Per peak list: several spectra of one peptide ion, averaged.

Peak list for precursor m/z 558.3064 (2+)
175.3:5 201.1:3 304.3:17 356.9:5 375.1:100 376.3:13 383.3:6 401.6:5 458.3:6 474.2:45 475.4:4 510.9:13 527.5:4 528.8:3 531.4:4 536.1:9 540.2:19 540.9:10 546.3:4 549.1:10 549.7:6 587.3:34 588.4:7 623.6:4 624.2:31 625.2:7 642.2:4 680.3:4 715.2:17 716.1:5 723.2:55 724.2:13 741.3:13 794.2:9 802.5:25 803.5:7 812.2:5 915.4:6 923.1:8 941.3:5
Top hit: EALSQLVAER 0.99
Formula: C47H82N14O17; Bonds covered: 7 of 9; Residues the ladder does not order: E1-A2, A8-E9
Fragment ions:
ion	m/z
b2	201.1
y3	375.1
y3 isotope	376.3
y7 2+	401.6
y8 2+	458.3
y4	474.2
y4 isotope	475.4
prec-H2O 2+	549.1
y5	587.3
y5 isotope	588.4
b6-H2O	624.2
b6	642.2
y6	715.2
y6 isotope	716.1
b7	741.3
y7	802.5
y7 isotope	803.5
y8	915.4
b9	941.3

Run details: Sample organism: Escherichia coli. Fragmentation by CID. Low-resolution MS/MS; allow 0.5 m/z on fragment masses.